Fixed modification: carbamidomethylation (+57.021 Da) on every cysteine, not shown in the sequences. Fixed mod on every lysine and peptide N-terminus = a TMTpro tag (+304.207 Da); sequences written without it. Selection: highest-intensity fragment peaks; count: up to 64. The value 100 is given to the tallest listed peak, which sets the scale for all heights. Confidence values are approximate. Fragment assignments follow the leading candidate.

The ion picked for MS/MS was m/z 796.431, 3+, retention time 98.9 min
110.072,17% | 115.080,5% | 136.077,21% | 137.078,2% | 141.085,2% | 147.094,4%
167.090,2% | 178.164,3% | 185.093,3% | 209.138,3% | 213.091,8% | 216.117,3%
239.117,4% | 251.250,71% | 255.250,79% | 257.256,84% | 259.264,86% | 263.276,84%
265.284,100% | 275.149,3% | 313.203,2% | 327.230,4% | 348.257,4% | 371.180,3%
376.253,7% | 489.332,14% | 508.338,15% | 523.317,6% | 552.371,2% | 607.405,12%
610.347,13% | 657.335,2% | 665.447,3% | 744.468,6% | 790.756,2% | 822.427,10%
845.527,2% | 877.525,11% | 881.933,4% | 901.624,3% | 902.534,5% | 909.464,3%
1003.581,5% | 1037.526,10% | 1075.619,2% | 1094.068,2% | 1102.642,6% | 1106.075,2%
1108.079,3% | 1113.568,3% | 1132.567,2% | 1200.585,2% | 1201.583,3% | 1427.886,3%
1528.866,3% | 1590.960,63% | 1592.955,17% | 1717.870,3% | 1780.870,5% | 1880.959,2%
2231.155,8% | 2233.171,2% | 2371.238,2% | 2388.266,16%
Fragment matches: imm(H) = 110.072 | imm(Y) = 136.077 | a1+ = 348.257 | b1+ = 376.253 | y2+ = 508.338 | b2+ = 523.317 | y3+ = 607.405 | b3+ = 610.347 | y4+ = 744.468 | parent-NH3+++ = 790.756 | b5+ = 822.427 | y5+ = 845.527 | b14-H2O++ = 881.933 | y6+ = 902.534 | b6+ = 909.464 | y7+ = 1003.581 | b7+ = 1037.526 | b8+ = 1200.585 | b14+ = 1780.870
Peptide call: AFSPDSQYLATGTHVGK
Confidence in the match: 99%
Also possible: -
Modified residues: only the fixed ones
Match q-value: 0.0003
Measured neutral mass: 2386.271 Da
Residues whose order the peaks leave open: P4-D5, L9-A10, G16-K17

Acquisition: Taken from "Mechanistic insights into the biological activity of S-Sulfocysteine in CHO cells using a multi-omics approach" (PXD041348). Origin (species): Cricetulus griseus. Conditions of this sample: run type: fraction series; strain: CHO-K1 GS; material: cells; extract: tryptic peptides, high pH reversed-phase fraction; fraction: fraction 3. The proteins had been digested by trypsin. The instrument in this experiment was timsTOF Pro.